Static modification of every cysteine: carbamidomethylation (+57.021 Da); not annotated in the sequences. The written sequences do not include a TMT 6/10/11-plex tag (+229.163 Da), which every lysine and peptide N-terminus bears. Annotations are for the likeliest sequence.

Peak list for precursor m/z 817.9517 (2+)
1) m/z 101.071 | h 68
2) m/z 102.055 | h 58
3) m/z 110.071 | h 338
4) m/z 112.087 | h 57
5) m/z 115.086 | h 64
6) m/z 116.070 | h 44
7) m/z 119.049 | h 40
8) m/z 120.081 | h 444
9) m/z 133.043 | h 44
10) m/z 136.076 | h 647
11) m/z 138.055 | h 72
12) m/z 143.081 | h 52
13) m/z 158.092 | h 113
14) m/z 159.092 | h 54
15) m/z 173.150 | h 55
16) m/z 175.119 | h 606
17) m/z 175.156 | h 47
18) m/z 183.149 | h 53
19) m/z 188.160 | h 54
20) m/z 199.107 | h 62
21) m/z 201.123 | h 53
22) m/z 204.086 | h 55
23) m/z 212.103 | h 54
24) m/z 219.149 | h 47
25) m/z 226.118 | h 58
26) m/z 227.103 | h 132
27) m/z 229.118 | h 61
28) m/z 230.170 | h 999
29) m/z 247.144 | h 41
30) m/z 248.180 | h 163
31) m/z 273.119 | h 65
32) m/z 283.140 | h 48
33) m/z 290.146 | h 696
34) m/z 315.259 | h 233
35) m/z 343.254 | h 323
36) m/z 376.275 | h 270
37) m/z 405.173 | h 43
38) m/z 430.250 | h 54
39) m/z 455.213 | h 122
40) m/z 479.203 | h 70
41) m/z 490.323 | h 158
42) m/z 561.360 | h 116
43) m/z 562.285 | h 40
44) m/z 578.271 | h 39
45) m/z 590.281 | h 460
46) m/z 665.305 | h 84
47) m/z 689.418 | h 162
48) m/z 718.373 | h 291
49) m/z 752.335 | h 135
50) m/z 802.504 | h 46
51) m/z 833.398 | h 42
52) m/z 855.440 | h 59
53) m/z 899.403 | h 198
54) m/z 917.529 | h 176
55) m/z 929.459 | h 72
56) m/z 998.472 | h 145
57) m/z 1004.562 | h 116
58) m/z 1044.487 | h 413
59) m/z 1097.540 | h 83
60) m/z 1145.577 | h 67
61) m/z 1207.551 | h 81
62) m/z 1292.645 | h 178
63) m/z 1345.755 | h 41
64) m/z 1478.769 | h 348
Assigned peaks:
m/z 175.119: y(1) +R
m/z 290.146: y(2) +D
m/z 405.173: y(3) +D
m/z 718.373: y(6) +SII
m/z 833.398: y(7) +D
m/z 1145.577: y(10) +AQL
m/z 1292.645: y(11) +F
m/z 343.254: b(1) +I
m/z 490.323: b(2) +F
m/z 561.360: b(3) +A
m/z 689.418: b(4) +Q
m/z 802.504: b(5) +L
m/z 917.529: b(6) +D
m/z 1004.562: b(7) +S
m/z 1345.755: b(10) +IID
m/z 158.092: y(1)-17
m/z 273.119: y(2)-17
m/z 929.459: y(8)-17
m/z 315.259: a(1)
m/z 101.071: Imm-Q
m/z 112.087: Imm-R-17
m/z 120.081: Imm-F
m/z 230.170: whole tag
Suggested sequence: IFAQLDSIIDDR 99%
PTMs: only the fixed ones; Elemental formula: C70[13C]4H120N17[15N]O23; Calculated mass: 1633.8878 Da; Precursor mass error: +0.6 ppm; Explained intensity: 51%; Bonds covered: 10 of 11; Organism: Homo sapiens; Measured neutral mass: 1633.889 Da; Order not shown by the fragments: none

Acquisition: Species sampled: Homo sapiens. Sample conditions: material: esophageal biopsy; multiplexed: Barrett's esophagus, paired adjacent normal and non-Barrett's control biopsies. Digestion of the proteins employed trypsin. The instrument used was Q Exactive HF-X. These are deconvoluted peaks, so an ion of higher charge, the precursor included, can appear at its 1+ m/z.